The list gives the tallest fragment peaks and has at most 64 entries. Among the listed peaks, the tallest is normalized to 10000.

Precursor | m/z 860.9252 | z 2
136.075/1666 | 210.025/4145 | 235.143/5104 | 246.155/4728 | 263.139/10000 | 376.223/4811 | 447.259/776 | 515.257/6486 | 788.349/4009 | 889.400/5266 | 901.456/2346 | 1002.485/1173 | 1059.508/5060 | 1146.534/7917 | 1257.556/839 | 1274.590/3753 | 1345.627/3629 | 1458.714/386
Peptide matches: {"VYLAQSGLTGTDGPDAR": "99%"}
Modifications: none | Theoretical neutral mass: 1719.8428 Da | Explained intensity: 91% | Bond coverage: 10 of 16 | From protein: Membrane protein insertase YidC (yidC, P0A140) | Protein's organism: Pseudomonas putida | Observed mass: 1719.836 Da | Order not shown by the fragments: V1-Y2, G10-D12, G13-D15, A16-R17
Peak annotations:
| m/z | ion |
|---|---|
| 136.075 | imm(Y) |
| 235.143 | a2 |
| 246.155 | y2 |
| 263.139 | b2 |
| 376.223 | b3 |
| 447.259 | b4 |
| 515.257 | y5 |
| 788.349 | y8 |
| 889.400 | y9 |
| 1002.485 | y10 |
| 1059.508 | y11 |
| 1146.534 | y12 |
| 1257.556 | y13-NH3 |
| 1274.590 | y13 |
| 1345.627 | y14 |
| 1458.714 | y15 |

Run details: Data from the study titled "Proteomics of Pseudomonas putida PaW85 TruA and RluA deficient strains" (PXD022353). Sample species: Pseudomonas putida KT2440. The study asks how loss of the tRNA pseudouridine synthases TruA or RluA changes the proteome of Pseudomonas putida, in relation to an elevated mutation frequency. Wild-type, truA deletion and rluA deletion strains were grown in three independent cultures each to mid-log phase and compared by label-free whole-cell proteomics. The sample: strain: PaW85 (KT2440 isogenic); material: whole cells; genotype: wild type; medium: M9 glucose + casamino acids; time: mid-log phase. Enzymatic digestion was performed using trypsin. Mass spectrometer used: LTQ Orbitrap XL.